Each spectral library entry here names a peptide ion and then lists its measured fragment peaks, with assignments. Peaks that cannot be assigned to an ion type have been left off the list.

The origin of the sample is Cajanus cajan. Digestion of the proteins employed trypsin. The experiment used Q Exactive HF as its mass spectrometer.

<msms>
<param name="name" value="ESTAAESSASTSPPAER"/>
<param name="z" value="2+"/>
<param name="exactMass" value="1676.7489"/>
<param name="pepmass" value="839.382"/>
<mass_to_charge>175.12 371.16 569.30 844.42 915.45 1002.48 1089.52 1218.56 1289.60</mass_to_charge>
<h>22 26 61 24 25 30 100 81 24</h>
<ion>"y1" "b4-H2O" "y5" "y8" "y9" "y10" "y11" "y12" "y13"</ion>
</msms>
Match probability: 99%